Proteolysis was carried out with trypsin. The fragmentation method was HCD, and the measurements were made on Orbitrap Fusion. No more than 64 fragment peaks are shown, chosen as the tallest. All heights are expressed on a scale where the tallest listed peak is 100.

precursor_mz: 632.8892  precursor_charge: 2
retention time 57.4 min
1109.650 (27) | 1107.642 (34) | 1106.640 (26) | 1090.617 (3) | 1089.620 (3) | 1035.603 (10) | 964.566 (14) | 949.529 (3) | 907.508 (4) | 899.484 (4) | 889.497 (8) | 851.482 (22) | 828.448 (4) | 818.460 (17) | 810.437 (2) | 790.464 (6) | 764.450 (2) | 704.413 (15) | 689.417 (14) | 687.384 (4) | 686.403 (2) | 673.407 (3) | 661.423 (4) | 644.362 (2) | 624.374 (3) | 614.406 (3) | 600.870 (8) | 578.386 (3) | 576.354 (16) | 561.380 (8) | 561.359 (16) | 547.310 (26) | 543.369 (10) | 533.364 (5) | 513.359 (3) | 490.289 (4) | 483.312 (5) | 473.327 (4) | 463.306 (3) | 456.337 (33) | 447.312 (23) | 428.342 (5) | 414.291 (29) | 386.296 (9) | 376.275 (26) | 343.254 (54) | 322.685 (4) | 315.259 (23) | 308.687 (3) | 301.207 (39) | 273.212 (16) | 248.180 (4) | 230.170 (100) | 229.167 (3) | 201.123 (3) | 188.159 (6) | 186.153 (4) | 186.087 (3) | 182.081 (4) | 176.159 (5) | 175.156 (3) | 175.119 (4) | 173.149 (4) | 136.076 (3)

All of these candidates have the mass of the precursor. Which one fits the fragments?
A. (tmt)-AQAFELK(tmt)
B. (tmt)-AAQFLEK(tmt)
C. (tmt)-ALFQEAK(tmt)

C

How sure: very high, 99%
What each peak is:
tag ion	230.170
a1	273.212
b1	301.207
y1	376.275
a2	386.296
b2	414.291
y2	447.312
a3	533.364
b3	561.359
y3	576.354
p-17^2	624.374
a4	661.423
y4-18	686.403
y4-17	687.384
b4	689.417
y4	704.413
a5	790.464
b5	818.460
y5	851.482
b6	889.497
y6	964.566